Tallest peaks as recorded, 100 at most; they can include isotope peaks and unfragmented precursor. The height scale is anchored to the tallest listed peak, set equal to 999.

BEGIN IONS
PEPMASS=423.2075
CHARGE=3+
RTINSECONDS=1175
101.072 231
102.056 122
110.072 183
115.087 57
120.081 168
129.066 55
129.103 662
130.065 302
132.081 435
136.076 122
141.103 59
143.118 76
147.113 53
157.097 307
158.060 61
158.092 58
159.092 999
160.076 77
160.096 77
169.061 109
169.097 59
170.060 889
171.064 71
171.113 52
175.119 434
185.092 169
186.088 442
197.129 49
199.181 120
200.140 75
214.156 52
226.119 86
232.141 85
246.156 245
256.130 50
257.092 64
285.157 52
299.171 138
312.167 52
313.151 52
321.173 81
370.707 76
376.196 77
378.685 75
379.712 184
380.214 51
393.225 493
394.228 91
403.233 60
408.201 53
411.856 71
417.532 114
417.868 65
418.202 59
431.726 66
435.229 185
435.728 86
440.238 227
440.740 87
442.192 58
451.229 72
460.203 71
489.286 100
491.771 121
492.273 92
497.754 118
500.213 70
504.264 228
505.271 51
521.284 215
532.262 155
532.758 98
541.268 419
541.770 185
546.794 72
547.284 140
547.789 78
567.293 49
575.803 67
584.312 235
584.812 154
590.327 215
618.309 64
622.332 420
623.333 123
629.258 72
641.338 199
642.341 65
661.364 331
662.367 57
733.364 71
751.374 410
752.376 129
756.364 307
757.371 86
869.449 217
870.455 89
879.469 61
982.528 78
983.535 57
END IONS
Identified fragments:
  175.12 y(1) +R
  246.16 y(2) +A
  393.23 y(3) +F
  521.28 y(4) +Q
  622.33 y(5) +T
  751.37 y(6) +E
  879.47 y(7) +K
  440.24 y(7)++
  497.75 y(8)++ +D
  541.27 y(9)++ +S
  158.09 y(1)-NH3
  733.36 y(6)-H2O
  431.73 y(7)-NH3++
  532.26 y(9)-H2O++
  500.21 b(4)-NH3
  629.26 b(5)-NH3
  417.53 prec-NH3+++
  460.20 int(SDKE)
  101.07 Imm-Q
  102.06 Imm-E
  120.08 Imm-F
  159.09 Imm-W
  160.10 Imm-W M+1
  394.23 y(3) M+1
  417.87 prec-NH3+++ M+1
  418.20 prec-NH3+++ M+2
  440.74 y(7)++ M+1
  532.76 y(9)-H2O++ M+1
  541.77 y(9)++ M+1
  623.33 y(5) M+1
  752.38 y(6) M+1
Best hit: WSDKETQFAR [very strong]
PTMs: none; Calculated monoisotopic mass: 1266.5993 Da; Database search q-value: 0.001; Organism: Photorhabdus laumondii; Precursor neutral mass: 1266.601 Da; Residues the ladder does not order: none

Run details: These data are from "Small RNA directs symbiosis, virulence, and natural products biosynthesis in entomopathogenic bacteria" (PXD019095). The biological material was derived from Photorhabdus laumondii. Proteolysis: trypsin. Note that the instrument was Q Exactive.